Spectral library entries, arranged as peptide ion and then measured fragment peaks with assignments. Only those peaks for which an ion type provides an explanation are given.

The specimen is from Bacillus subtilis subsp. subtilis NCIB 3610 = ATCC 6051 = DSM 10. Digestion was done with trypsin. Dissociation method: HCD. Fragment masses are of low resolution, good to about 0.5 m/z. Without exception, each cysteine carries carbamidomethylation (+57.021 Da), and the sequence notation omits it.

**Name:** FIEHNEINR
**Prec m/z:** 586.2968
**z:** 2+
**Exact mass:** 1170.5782
Mass, relative abundance, ion
233.1, 100, a2
645.2, 83, y5
911.3, 77, y7
391.7, 56, y6++
782.4, 52, y6
261.1, 34, b2
456.3, 29, y7++
577.3, 25, p-H2O++
512.8, 24, y8++
531.3, 23, y4
402.2, 23, y3
912.4, 22, y7 iso1
646.2, 17, y5 iso1
783.4, 15, y6 iso1
289.1, 11, y2
893.4, 11, y7-H2O
272.1, 11, y2-NH3
527.2, 8, b4
390.2, 7, b3
END
P(correct): 99%

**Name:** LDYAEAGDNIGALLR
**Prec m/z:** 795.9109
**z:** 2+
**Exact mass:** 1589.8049
Mass, relative abundance, ion
999.5, 100, y10
928.4, 84, y9
1128.5, 63, y11
529.2, 44, y5
392.1, 38, b3
756.5, 38, y7
1000.5, 37, y10 iso1
1199.6, 31, y12
229.2, 29, b2
1129.6, 28, y11 iso1
929.5, 24, y9 iso1
201.1, 19, a2
401.3, 17, y3
364.2, 17, a3
871.3, 16, y8
288.2, 15, y2
472.2, 12, y4
642.2, 12, y6
592.3, 11, b5
435.1, 11, a4
463.2, 10, b4
757.5, 10, y7 iso1
384.1, 9, y3-NH3
787.1, 8, p-H2O++
530.2, 8, y5 iso1
374.0, 7, b3-H2O
1110.6, 7, y11-H2O
564.2, 6, a5
END
P(correct): 99%